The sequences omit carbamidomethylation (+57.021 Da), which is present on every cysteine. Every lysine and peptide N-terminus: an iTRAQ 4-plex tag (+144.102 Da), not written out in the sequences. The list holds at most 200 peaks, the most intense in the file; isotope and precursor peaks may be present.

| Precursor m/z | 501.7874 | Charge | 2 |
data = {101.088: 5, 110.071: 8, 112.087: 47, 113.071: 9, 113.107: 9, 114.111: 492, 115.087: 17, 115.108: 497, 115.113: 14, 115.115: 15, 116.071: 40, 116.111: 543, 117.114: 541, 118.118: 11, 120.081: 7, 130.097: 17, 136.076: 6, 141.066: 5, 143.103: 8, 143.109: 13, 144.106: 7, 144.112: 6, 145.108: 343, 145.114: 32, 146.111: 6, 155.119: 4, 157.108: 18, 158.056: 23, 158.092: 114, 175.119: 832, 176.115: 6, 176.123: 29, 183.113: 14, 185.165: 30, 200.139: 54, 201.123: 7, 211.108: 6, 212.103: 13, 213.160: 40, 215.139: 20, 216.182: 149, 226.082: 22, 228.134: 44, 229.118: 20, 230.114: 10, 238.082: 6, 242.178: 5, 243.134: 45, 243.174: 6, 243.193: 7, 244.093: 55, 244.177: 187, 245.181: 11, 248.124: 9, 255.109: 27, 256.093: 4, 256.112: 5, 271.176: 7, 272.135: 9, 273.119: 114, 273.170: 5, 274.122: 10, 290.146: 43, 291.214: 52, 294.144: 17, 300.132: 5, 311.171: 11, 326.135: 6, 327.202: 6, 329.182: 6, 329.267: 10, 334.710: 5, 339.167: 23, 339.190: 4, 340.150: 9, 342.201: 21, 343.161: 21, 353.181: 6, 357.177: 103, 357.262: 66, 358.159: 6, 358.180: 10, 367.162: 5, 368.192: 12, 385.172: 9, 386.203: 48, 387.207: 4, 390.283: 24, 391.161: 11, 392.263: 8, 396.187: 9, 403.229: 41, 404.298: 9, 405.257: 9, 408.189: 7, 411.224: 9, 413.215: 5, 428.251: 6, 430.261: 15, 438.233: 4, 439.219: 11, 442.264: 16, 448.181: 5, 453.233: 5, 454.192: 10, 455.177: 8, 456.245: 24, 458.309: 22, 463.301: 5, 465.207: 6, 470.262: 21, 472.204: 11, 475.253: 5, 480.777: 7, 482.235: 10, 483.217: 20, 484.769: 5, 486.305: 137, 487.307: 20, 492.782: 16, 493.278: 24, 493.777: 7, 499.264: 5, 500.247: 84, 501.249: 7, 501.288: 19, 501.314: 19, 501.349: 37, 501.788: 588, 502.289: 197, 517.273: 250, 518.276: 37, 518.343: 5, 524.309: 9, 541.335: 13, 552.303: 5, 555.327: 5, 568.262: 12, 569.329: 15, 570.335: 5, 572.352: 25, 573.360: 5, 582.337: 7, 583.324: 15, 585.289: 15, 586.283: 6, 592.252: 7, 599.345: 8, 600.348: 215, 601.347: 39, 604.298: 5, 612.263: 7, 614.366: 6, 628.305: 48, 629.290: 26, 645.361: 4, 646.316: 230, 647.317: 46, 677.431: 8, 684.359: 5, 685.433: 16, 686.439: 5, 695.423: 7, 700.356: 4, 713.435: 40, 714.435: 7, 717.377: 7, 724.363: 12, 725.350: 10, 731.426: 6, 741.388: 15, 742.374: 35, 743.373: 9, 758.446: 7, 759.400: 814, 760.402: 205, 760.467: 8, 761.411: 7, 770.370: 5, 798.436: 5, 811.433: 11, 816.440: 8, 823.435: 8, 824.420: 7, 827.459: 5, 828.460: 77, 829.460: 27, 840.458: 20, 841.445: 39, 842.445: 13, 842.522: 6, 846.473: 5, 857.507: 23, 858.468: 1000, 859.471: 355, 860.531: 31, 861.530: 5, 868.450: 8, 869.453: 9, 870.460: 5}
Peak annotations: 175.119 = y1, 290.146 = y2, 403.229 = y3, 517.273 = y4, 646.316 = y5, 759.400 = y6, 244.177 = b1, 357.262 = b2, 486.305 = b3, 600.348 = b4, 713.435 = b5, 828.460 = b6, 157.108 = y1-H2O, 158.092 = y1-NH3, 272.135 = y2-H2O, 273.119 = y2-NH3, 386.203 = y3-NH3, 499.264 = y4-H2O, 628.305 = y5-H2O, 629.290 = y5-NH3, 741.388 = y6-H2O, 742.374 = y6-NH3, 582.337 = b4-H2O, 583.324 = b4-NH3, 695.423 = b5-H2O, 811.433 = b6-NH3, 216.182 = a1, 329.267 = a2, 458.309 = a3, 572.352 = a4, 685.433 = a5, 492.782 = precursor-H2O²⁺, 493.278 = precursor-NH3²⁺, 501.788 = precursor²⁺, 200.139 = int NL-CO, 201.123 = int LD-CO, 215.139 = int LE-CO, 226.082 = int EN-H2O, 228.134 = int NL, 229.118 = int LD, 243.134 = int LE, 244.093 = int EN, 339.167 = int LEN-H2O, 343.161 = int NLD, 357.177 = int LEN, 470.262 = int LENL, 472.204 = int ENLD, 112.087 = imm R-NH3, 145.108 = whole tag, 114.111 = reporter, 115.108 = reporter, 115.113 = reporter, 115.115 = reporter, 116.111 = reporter, 117.114 = reporter, 118.118 = reporter M+1, 146.111 = whole tag M+1, 176.123 = y1 M+1, 245.181 = b1 M+1, 274.122 = y2-NH3 M+1, 358.180 = int LEN M+1, 387.207 = y3-NH3 M+1, 487.307 = b3 M+1, 493.777 = precursor-NH3²⁺ M+1, 502.289 = precursor²⁺ M+1, 518.276 = y4 M+1, 573.360 = a4 M+1, 601.347 = b4 M+1, 647.317 = y5 M+1, 686.439 = a5 M+1, 714.435 = b5 M+1, 743.373 = y6-NH3 M+1, 760.402 = y6 M+1, 761.411 = y6 M+2, 829.460 = b6 M+1
Match: VLENLDR (0.99)
Molecular formula: C40[13C]3H75N12[15N]O14; Share of listed intensity explained: 74%; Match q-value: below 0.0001; Protein's organism: Mus musculus

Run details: Taxon: Mus musculus. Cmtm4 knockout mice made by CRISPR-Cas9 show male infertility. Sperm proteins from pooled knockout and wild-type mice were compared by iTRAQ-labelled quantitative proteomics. Experimental condition: material: sperm; itraq mix: Cmtm4 knockout and wild type. Peptides were produced with trypsin as the protease. The mass spectrometer was Q Exactive.